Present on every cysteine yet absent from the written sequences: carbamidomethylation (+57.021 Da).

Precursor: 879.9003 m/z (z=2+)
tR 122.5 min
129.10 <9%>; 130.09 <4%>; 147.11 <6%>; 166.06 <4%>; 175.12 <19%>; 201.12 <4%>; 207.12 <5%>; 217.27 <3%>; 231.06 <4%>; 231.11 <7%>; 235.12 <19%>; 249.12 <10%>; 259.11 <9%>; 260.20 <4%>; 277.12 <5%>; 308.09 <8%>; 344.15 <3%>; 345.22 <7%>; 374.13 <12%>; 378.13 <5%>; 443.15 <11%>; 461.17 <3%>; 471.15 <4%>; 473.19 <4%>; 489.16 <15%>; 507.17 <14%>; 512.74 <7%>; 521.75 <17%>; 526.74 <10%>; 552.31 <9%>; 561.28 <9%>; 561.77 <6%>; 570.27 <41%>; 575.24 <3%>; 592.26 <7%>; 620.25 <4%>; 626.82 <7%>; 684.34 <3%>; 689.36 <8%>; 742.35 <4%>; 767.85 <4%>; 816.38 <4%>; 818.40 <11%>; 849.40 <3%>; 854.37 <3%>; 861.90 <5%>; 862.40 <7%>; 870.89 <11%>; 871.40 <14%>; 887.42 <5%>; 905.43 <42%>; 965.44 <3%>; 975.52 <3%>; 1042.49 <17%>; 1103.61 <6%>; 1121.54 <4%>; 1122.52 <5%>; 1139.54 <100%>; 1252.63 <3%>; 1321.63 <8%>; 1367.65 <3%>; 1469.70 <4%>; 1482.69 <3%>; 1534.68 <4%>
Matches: {"EFDDLPHSEQSEAVR": "99%"}
Modifications: none | Error: +0.2 ppm | Bonds covered: 10 of 14 | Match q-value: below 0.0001 | Protein's organism: Danio rerio | Observed mass: 1757.786 Da | Residues the ladder does not order: E1-F2, Q10-E12, A13-V14
Matched peaks:
* 175.12 = y_1
* 345.22 = y_3
* 689.36 = y_6
* 818.40 = y_7
* 905.43 = y_8
* 1042.49 = y_9
* 521.75 = y_9^2
* 1139.54 = y_10
* 570.27 = y_10^2
* 1252.63 = y_11
* 626.82 = y_11^2
* 1367.65 = y_12
* 1482.69 = y_13
* 277.12 = b_2
* 507.17 = b_4
* 620.25 = b_5
* 854.37 = b_7
* 887.42 = y_8-H2O
* 512.74 = y_9-H2O^2
* 1122.52 = y_10-NH3
* 259.11 = b_2-H2O
* 374.13 = b_3-H2O
* 489.16 = b_4-H2O
* 249.12 = a_2
* 592.26 = a_5
* 870.89 = p-H2O^2
* 207.12 = internal PH-CO
* 231.06 = internal DD
* 235.12 = internal PH
* 344.15 = internal DDL
* 378.13 = internal FDD
* 871.40 = p-H2O^2 isotope

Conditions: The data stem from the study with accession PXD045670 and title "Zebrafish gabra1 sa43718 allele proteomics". Sample source (organism): Danio rerio. Conditions of this sample: material: whole brain homogenate. Proteolysis: trypsin. The peptides were measured on Q Exactive.